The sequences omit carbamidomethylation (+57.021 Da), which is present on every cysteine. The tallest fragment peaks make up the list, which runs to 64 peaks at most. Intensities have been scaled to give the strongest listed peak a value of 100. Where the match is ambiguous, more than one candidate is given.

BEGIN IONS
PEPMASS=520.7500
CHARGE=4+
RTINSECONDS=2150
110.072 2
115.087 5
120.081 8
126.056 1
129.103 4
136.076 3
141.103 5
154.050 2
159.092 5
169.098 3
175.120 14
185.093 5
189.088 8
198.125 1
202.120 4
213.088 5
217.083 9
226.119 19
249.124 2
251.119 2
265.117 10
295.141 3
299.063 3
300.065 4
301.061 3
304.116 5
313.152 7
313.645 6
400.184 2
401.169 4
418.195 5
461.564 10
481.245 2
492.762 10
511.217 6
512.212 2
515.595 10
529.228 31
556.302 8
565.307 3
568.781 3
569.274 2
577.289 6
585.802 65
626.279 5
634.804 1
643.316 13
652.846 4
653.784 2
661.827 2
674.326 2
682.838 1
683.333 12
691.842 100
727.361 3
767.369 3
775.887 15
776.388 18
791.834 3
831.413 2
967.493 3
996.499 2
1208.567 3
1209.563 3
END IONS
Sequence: SESPQPAPDWGSQRPFHR as its M+1 isotope, fairly high, 90%
Mods: none; Formula: C91H131N29O28; Explained intensity: 80%; From protein: HCLS1-associated protein X-1 (HAX1, O00165); Position in protein: 151-168; Order not shown by the fragments: S1-E2, G11-R14, P15-H17
What each peak is: 691.842 [y(11)²⁺], 585.802 [y(9)²⁺], 529.228 [b(5)], 226.119 [int. PQ], 776.388 [y(13)²⁺ iso1], 775.887 [y(13)²⁺], 175.120 [y(1)], 643.316 [y(10)²⁺], 683.333 [y(11)-NH3²⁺], 461.564 [y(11)³⁺], 492.762 [y(8)²⁺], 217.083 [b(2)], 120.081 [F immonium], 189.088 [a(2)], 556.302 [y(4)], 313.152 [int. SPQ], 577.289 [y(9)-NH3²⁺], 511.217 [b(5)-H2O], 159.092 [W immonium], 213.088 [int. PD], 626.279 [b(6)], 185.093 [int. SP], 141.103 [int. PA-CO], 304.116 [b(3)], 401.169 [b(4)], 169.098 [int. PA], 295.141 [int. SPQ-H2O], 967.493 [y(8)-NH3], 727.361 [y(12)²⁺], 767.369 [y(13)-NH3²⁺], 110.072 [H immonium], 634.804 [y(10)-NH3²⁺], 682.838 [y(11)-H2O²⁺], 198.125 [int. PQ-CO]

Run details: Material from Homo sapiens was analysed. The proteins had been digested by trypsin. Which fragmentation method? HCD.